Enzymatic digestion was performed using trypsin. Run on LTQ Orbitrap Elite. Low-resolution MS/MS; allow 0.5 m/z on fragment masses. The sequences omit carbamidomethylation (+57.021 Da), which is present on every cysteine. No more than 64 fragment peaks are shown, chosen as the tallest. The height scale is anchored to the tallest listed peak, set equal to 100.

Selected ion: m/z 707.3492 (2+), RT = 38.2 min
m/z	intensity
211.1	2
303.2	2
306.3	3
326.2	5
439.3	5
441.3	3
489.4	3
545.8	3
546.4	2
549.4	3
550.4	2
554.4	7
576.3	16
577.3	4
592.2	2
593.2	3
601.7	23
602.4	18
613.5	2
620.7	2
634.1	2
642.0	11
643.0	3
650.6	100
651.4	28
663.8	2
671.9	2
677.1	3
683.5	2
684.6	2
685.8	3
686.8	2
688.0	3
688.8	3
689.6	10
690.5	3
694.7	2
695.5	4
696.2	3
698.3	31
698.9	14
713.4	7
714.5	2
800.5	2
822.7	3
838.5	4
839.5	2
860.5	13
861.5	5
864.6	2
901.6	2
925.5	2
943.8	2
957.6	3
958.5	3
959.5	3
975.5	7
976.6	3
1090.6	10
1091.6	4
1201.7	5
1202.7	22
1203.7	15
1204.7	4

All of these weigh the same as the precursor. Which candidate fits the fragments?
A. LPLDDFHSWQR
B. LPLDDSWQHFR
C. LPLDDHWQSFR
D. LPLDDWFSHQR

Best fit: A

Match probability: 99%
Peak labels: 303.2 [y2], 489.4 [y3], 576.3 [y4], 713.4 [y5], 860.5 [y6], 975.5 [y7], 1090.6 [y8], 1203.7 [y9], 602.4 [y9 2+], 650.6 [y10 2+], 439.3 [b4], 554.4 [b5], 838.5 [b7], 925.5 [b8], 957.6 [y7-H2O], 958.5 [y7-NH3], 642.0 [y10-H2O 2+], 306.3 [b3-H2O], 683.5 [b6-H2O], 698.3 [parent-H2O 2+], 577.3 [y4 M+1], 714.5 [y5 M+1], 839.5 [b7 M+1], 861.5 [y6 M+1], 976.6 [y7 M+1], 1091.6 [y8 M+1], 1204.7 [y9 M+1]